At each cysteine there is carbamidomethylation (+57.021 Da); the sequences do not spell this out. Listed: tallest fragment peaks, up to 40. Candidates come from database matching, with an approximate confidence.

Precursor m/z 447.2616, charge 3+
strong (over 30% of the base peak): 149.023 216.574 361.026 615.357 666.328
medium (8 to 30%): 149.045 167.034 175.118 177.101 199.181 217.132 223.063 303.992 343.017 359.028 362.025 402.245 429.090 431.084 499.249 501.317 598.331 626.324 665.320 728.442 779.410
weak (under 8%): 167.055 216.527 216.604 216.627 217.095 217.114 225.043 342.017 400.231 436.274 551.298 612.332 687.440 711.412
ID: AGVEAALLNVNLR (99%)
Modifications: none
Formula: C58H102N18O18
Precursor mass error: +0.8 ppm
Bonds covered: 6 of 12
Source protein: Long-chain fatty acid transport protein 1 (SLC27A1, Q3ZKN0)
Position in protein: 151-163
Organism: Bos taurus
Neutral mass: 1338.763 Da
Order not fixed by the main ion series: A1-A6, N11-L12
Assignments:
m/z 615.357: y5+
m/z 501.317: y4+
m/z 402.245: y3+
m/z 499.249: b6+
m/z 175.118: y1+
m/z 598.331: y5-NH3+
m/z 728.442: y6+
m/z 612.332: b7+
m/z 711.412: y6-NH3+

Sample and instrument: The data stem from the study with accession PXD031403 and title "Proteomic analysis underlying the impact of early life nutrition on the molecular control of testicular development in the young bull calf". The sample was sourced from Bos taurus. The protein sample was treated with trypsin for digestion. MS2 spectra: HCD, acquired on Q Exactive.